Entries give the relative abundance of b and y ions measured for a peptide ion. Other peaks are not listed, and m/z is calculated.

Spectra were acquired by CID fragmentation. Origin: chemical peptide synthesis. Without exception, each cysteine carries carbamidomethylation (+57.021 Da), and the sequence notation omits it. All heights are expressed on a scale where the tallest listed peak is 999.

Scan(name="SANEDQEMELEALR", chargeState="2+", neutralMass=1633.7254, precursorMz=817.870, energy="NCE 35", mz_array=[273.119,288.203,359.240,402.162,431.229,488.283,517.189,601.367,617.293,645.247,681.814,730.409,738.835,774.290,774.354,861.450,905.331,990.492,1034.373,1118.551,1147.457,1233.578,1276.500,1347.537,1362.621,1460.621,1476.663,1547.701], intensity_array=[32,177,704,140,23,933,222,862,104,218,50,940,791,445,445,999,187,827,288,607,333,683,367,144,207,240,34,2], assignment=["b3","y2","y3","b4","y7++","y4","b5","y5","y10++","b6","y11++","y6","y12++","b7","y13++","y7","b8","y8","b9","y9","b10","y10","b11","b12","y11","b13","y12","y13"])

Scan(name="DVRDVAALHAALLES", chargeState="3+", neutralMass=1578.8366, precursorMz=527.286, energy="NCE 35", mz_array=[186.106,215.103,235.092,328.672,348.177,364.190,371.204,420.732,427.243,461.261,462.761,486.231,489.262,498.280,524.780,532.298,547.814,560.299,585.299,603.335,605.327,616.841,656.336,673.383,683.378,727.373,732.912,737.904,840.457,853.478,924.515,977.516,1119.591,1209.647], intensity_array=[1,3,27,2,18,3,2,6,6,22,12,8,31,4,2,1,1,110,12,15,1,387,5,394,4,9,1,999,10,5,1,1,1,1], assignment=["b3++","b2","y2","b6++","y3","b7++","b3","b8++","y8++","y4","y9++","b4","b9++","y10++","b10++","y5","y11++","b11++","b5","y6","y12++","b12++","b6","b13++","y13++","b7","y14++","b14++","b8","y8","y9","b9","b11","y12"])

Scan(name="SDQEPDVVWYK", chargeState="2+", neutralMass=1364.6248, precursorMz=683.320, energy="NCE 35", mz_array=[203.066,310.176,331.125,405.213,453.740,460.167,496.255,518.261,557.220,582.290,595.324,639.804,694.392,771.316,809.419,870.384,906.472,1035.515,1056.463,1163.573,1219.527], intensity_array=[7,65,85,41,37,292,223,31,102,269,293,111,34,159,30,180,999,187,99,33,91], assignment=["b2","y2","b3","y6++","y7++","b4","y3","y8++","b5","y9++","y4","y10++","y5","b7","y6","b8","y7","y8","b9","y9","b10"])

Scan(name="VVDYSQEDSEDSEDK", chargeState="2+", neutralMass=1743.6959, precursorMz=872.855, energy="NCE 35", mz_array=[262.140,314.171,391.182,477.234,478.214,527.196,564.266,591.226,593.241,634.742,692.325,716.273,722.284,773.787,809.316,821.368,823.321,924.343,936.395,1023.427,1053.385,1152.469,1181.444,1267.496,1268.476,1354.528,1431.539,1483.571,1546.566,1598.598,1645.635], intensity_array=[69,230,51,150,285,4,91,18,322,93,145,89,192,534,472,327,143,729,233,60,660,154,412,152,999,40,288,106,429,54,12], assignment=["y2","b3","y3","b4","y4","y9++","b5","y10++","y5","y11++","b6","y12++","y6","y13++","y7","b7","y14++","y8","b8","b9","y9","b10","y10","b11","y11","b12","y12","b13","y13","b14","y14"])

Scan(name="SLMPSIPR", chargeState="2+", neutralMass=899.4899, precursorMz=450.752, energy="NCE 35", mz_array=[175.119,201.123,272.172,285.174,332.164,350.694,385.256,407.236,429.217,472.288,516.249,569.341,629.333,700.381,726.385], intensity_array=[13,150,47,140,388,422,12,18,33,22,23,999,39,175,3], assignment=["y1","b2","y2","y5++","b3","y6++","y3","y7++","b4","y4","b5","y5","b6","y6","b7"])

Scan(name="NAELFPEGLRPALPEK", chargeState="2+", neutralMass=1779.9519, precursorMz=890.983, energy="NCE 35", mz_array=[276.155,315.130,373.208,428.214,462.287,486.292,490.798,555.319,557.329,564.296,575.282,603.846,612.822,648.341,654.382,672.335,677.380,704.883,733.922,753.409,798.443,801.378,810.483,817.930,833.962,858.399,923.567,971.483,980.589,1109.631,1127.584,1206.684,1224.637,1295.674,1353.753,1408.758,1466.837,1505.811,1595.879,1634.854], intensity_array=[4,65,138,74,12,23,5,2,35,2,66,149,3,5,105,6,96,7,143,7,62,16,81,18,35,7,22,17,125,36,125,999,8,32,219,317,46,1,9,26], assignment=["y2","b3","y3","b4","y8++","y4","y9++","y10++","y5","b10++","b5","y11++","b11++","b12++","y6","b6","y12++","b13++","y13++","b14++","y14++","b7","y7","b15++","y15++","b8","y8","b9","y9","y10","b10","y11","b11","b12","y12","b13","y13","b14","y14","b15"])

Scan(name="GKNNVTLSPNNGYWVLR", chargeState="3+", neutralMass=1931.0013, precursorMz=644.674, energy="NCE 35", mz_array=[186.124,194.139,207.608,257.143,287.179,288.203,300.167,364.208,368.711,387.271,397.221,407.725,414.210,454.243,456.251,511.264,513.272,513.278,559.791,570.294,573.351,598.805,603.307,614.326,680.336,710.373,727.410,736.414,759.907,773.376,793.436,814.442,816.928,822.910,873.950,879.452,907.478,911.495,937.997,1021.521,1025.537,1118.574,1196.602,1205.606,1318.690,1359.665,1419.738], intensity_array=[3,2,3,3,18,46,6,9,28,98,19,34,20,35,27,40,200,200,999,79,373,57,819,113,117,385,302,102,75,59,185,410,48,23,44,49,71,17,9,29,21,58,5,27,3,2,1], assignment=["b2","y3++","b4++","b5++","y4++","y2","b3","b7++","y5++","y3","y6++","b8++","b4","y7++","b9++","y8++","b10++","b5","y9++","b11++","y4","b12++","y10++","b6","b13++","y12++","b7","y5","y13++","b14++","y6","b8","y14++","b15++","y15++","b16++","y7","b9","y16++","y8","b10","y9","b12","y10","y11","b13","y12"])

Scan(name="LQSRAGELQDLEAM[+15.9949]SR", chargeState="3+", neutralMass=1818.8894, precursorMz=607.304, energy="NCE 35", mz_array=[175.119,205.097,240.615,242.150,243.145,262.151,278.664,305.137,307.174,329.182,361.679,371.696,409.186,419.192,428.238,480.223,483.221,485.283,492.267,539.763,549.781,556.320,609.266,613.342,632.796,668.314,670.844,706.362,722.350,742.384,746.365,779.880,789.881,823.396,837.377,853.910,855.468,965.436,983.527,1078.520,1098.554,1207.562,1211.638,1264.584,1340.680], intensity_array=[7,1,5,125,26,82,2,11,2,9,57,34,183,110,128,714,210,84,407,116,999,28,10,28,22,29,547,207,402,305,34,208,861,71,774,53,252,120,99,6,77,2,14,1,3], assignment=["y1","y3++","y4++","b2","b4++","y2","b5++","y5++","b6++","b3","y6++","b7++","y3","y7++","b8++","y4","y8++","b4","b9++","y9++","b10++","b5","y5","b6","y11++","y12++","b12++","b13++","y6","b7","y13++","b14++","y14++","b15++","y7","y15++","b8","y8","b9","y9","b10","y10","b11","y11","b12"])